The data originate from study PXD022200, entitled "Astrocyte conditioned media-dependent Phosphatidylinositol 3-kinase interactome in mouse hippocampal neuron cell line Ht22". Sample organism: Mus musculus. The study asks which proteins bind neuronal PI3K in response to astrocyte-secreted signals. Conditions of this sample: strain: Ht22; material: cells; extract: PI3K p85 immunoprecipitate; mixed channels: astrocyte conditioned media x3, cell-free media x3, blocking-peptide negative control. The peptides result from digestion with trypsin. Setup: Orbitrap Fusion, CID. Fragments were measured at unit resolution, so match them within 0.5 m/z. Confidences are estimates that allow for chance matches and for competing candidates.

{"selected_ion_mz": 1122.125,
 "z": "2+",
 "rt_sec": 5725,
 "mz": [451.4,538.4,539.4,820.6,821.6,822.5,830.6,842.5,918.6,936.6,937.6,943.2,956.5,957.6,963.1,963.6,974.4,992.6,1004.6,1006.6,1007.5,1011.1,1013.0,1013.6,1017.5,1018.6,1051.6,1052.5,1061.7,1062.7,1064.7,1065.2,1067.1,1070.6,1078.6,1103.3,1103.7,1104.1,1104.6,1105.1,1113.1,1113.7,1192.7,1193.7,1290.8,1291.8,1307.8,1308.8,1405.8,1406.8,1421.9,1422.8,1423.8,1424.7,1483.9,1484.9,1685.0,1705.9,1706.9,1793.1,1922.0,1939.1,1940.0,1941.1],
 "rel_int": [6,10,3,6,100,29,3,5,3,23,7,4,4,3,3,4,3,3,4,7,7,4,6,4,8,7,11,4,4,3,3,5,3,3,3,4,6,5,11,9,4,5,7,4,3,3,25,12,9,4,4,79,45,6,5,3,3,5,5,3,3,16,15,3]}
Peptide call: NGFIQSLK[iTRAQ8plex]DDPSVSK[iTRAQ8plex] 99%
Backbone bonds with an ion: 9 of 14
Organism: Staphylococcus aureus
Residues whose order the peaks leave open: G2-F3, I4-Q5, S6-L7, P11-V13
Ions assigned: y1 = 451.4; y2 = 538.4; y5 = 821.6; y6 = 936.6; y7 = 1051.6; y8 = 1483.9; y10++ = 842.5; y12++ = 963.1; y14++ = 1065.2; b8 = 1192.7; b9 = 1307.8; b10 = 1422.8; b13 = 1705.9; b14 = 1793.1; y6-H2O = 918.6; b9-NH3 = 1290.8; b10-NH3 = 1405.8; prec-H2O++ = 1113.1; y2 iso1 = 539.4; y5 iso1 = 822.5; y6 iso1 = 937.6; y7 iso1 = 1052.5; b8 iso1 = 1193.7; b9-NH3 iso1 = 1291.8; b9 iso1 = 1308.8; b10-NH3 iso1 = 1406.8; b10 iso1 = 1423.8; y8 iso1 = 1484.9; b13 iso1 = 1706.9